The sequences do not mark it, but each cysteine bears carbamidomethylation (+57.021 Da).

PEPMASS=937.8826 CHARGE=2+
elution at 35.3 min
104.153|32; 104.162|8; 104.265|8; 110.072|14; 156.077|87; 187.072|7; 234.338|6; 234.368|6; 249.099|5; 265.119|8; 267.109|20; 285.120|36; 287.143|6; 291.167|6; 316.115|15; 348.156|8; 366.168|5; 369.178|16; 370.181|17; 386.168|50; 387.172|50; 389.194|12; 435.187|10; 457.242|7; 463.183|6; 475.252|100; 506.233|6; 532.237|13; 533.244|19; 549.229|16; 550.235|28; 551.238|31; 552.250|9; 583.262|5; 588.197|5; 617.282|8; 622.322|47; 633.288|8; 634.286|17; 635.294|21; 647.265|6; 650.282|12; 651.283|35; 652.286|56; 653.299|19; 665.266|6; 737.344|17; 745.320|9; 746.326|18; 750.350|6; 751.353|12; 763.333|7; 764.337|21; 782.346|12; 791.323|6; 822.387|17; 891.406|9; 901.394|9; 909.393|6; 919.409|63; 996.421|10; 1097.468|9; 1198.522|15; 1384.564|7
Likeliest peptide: EDVM[+15.9949]DATTSSQTSSEDR (0.90)
Mods: oxidation on M4
Formula: C70H115N21O37S
Mass error: +1.2 ppm
Ions assigned:
y10^2: 549.229
b5-H2O: 588.197
y12^2: 635.294
y8: 909.393
y9: 996.421
y10: 1097.468
y11: 1198.522
y13: 1384.564

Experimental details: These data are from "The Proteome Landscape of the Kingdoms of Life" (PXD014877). Sample conditions: organism: Gallus gallus; fraction: high-pH fraction 7. Proteolytic enzyme: trypsin. Spectra were recorded on Q Exactive using HCD fragmentation.